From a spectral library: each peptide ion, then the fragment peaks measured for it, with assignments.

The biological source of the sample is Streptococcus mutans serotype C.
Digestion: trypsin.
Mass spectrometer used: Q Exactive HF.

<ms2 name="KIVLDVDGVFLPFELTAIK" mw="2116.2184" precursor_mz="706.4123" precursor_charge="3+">
<ions>
<p mz="918.529" intensity="100.0" annotation="y8"/>
<p mz="939.547" intensity="57.2" annotation="b9"/>
<p mz="1086.619" intensity="42.2" annotation="b10"/>
<p mz="303.671" intensity="37.6"/>
<p mz="840.480" intensity="32.0" annotation="b8"/>
<p mz="374.171" intensity="25.6" annotation="PFE internal"/>
<p mz="459.766" intensity="23.6" annotation="y8++"/>
<p mz="972.577" intensity="21.3"/>
<p mz="659.337" intensity="20.5" annotation="PFELTA internal"/>
<p mz="821.470" intensity="19.9" annotation="y7"/>
<p mz="487.252" intensity="18.4" annotation="LPFE internal"/>
<p mz="1087.601" intensity="18.1"/>
<p mz="641.325" intensity="17.9"/>
<p mz="245.128" intensity="16.9" annotation="PF internal"/>
<p mz="217.134" intensity="15.9" annotation="PF-CO internal"/>
<p mz="215.139" intensity="15.3" annotation="LT internal"/>
<p mz="274.187" intensity="15.2"/>
<p mz="432.279" intensity="14.1" annotation="y4"/>
<p mz="187.144" intensity="13.6" annotation="LT-CO internal"/>
<p mz="609.295" intensity="13.5"/>
<p mz="674.407" intensity="12.9" annotation="y6"/>
<p mz="668.429" intensity="7.5" annotation="b6"/>
<p mz="1178.682" intensity="7.3" annotation="y10"/>
<p mz="911.552" intensity="6.5" annotation="a9"/>
<p mz="545.358" intensity="6.5" annotation="y5"/>
<p mz="183.148" intensity="6.0"/>
<p mz="569.363" intensity="5.6" annotation="b5"/>
<p mz="175.119" intensity="5.5"/>
<p mz="957.522" intensity="5.5"/>
<p mz="680.377" intensity="5.3"/>
<p mz="950.498" intensity="5.3"/>
<p mz="920.491" intensity="5.0"/>
<p mz="1199.706" intensity="4.8" annotation="b11"/>
<p mz="780.402" intensity="4.5"/>
<p mz="233.164" intensity="4.4"/>
<p mz="723.371" intensity="4.3"/>
<p mz="553.294" intensity="4.2"/>
<p mz="599.302" intensity="4.2"/>
<p mz="660.351" intensity="4.2"/>
<p mz="528.244" intensity="4.2"/>
<p mz="570.289" intensity="4.1"/>
<p mz="328.221" intensity="3.9"/>
<p mz="213.159" intensity="3.8" annotation="IV internal"/>
<p mz="444.230" intensity="3.7"/>
<p mz="341.255" intensity="3.6" annotation="b3"/>
<p mz="147.112" intensity="3.6" annotation="y1"/>
</ions>
</ms2>
Match probability: 0.99